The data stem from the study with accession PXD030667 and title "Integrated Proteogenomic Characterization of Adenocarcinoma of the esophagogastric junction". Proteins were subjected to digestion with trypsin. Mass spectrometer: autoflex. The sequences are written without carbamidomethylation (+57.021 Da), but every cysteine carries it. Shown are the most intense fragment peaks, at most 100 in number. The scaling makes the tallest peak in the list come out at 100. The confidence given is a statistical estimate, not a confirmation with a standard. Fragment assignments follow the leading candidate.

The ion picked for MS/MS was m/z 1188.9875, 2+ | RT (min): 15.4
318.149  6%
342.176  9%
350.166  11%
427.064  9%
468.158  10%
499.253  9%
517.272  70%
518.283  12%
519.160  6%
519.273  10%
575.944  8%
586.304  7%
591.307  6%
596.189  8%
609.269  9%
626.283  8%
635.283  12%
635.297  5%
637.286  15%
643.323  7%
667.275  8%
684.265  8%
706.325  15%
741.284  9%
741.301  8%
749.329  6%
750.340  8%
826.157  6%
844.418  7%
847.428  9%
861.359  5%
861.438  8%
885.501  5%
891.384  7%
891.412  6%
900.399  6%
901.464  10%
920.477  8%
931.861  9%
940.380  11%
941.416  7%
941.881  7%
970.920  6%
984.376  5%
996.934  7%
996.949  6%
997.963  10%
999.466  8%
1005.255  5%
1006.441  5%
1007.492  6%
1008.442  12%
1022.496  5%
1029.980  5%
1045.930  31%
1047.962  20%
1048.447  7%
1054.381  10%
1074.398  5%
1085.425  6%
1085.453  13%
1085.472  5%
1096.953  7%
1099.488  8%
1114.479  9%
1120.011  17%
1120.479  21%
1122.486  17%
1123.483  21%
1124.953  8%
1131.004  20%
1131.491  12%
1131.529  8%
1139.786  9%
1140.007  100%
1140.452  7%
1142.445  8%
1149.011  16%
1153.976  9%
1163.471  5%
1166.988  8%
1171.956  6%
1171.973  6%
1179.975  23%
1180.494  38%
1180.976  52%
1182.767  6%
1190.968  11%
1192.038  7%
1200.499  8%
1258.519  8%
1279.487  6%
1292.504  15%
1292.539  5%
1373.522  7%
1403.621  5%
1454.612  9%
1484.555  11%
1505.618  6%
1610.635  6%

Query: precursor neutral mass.
2375.960 Da = 2 × (m/z − 1.00728).

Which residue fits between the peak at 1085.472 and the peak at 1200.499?
The spacing of 115.027 matches aspartate (D), whose residue mass is 115.027.

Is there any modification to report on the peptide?
Yes: phosphorylation on S18.

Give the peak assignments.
{"1140.007": "precursor-H3PO4²⁺", "517.272": "y5", "1180.494": "precursor-NH3²⁺", "1045.930": "y20²⁺", "1179.975": "precursor-H2O²⁺", "1120.479": "b10", "635.283": "b6", "940.380": "y18²⁺", "499.253": "y5-H2O", "931.861": "y18-NH3²⁺", "684.265": "y6", "741.301": "y7", "1200.499": "y12", "586.304": "y6-H3PO4", "643.323": "y7-H3PO4", "941.416": "y9", "996.934": "y20-H3PO4²⁺", "891.384": "y18-H3PO4²⁺", "749.329": "b7", "1610.635": "y16-H2O", "1505.618": "b15-H2O", "1085.472": "y11", "1292.539": "b12"}

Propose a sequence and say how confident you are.
GQTPNHNQQDGDSGSLGS(ph)PSASR
How sure: fairly confident, 95%